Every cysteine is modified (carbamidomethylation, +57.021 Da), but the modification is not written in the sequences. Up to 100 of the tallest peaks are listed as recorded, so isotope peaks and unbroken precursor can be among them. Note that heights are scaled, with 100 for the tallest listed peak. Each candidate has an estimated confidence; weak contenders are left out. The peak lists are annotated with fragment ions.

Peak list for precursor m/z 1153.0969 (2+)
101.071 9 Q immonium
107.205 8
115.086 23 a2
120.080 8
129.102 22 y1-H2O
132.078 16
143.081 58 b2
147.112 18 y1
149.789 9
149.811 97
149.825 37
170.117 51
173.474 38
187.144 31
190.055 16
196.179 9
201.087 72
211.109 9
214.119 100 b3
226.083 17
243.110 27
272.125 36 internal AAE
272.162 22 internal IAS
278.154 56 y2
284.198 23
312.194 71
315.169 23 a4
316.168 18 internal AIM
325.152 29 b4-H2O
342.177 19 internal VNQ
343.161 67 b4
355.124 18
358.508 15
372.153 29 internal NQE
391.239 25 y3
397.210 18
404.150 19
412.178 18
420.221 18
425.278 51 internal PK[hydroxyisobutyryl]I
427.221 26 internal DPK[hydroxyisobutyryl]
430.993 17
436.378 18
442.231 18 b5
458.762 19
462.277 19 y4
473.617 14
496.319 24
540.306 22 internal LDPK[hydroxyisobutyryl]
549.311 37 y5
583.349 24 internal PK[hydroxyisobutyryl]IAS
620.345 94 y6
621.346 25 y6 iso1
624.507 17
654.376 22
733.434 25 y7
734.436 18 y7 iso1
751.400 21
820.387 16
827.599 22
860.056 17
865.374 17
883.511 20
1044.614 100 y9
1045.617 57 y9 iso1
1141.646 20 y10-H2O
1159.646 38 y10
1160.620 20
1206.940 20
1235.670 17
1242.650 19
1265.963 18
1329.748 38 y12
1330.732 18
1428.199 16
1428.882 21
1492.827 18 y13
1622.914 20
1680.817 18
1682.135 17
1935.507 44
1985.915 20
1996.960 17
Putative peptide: AAAEVNQEYGLDPK[hydroxyisobutyryl]IASAIMK
ID confidence: 0.90
Modified residues: hydroxyisobutyrylation on K14
Molecular formula: C101H165N25O34S
Theoretical neutral mass: 2304.1671 Da
Precursor mass error: +5.2 ppm
Bonds covered: 15 of 20
From protein: Fumarate hydratase, mitochondrial (Fh, P97807)
Residues: 99-119
Organism: Mus musculus
Measured neutral mass: 2304.179 Da
Residues the ladder does not order: N6-E8, G10-L11, P13-K14

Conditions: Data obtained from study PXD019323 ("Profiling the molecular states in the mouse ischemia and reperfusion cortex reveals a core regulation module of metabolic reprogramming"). The sample analysed here came from Mus musculus. The digestion used trypsin. Mass spectrometer: Q Exactive Plus. Fragmentation method: HCD.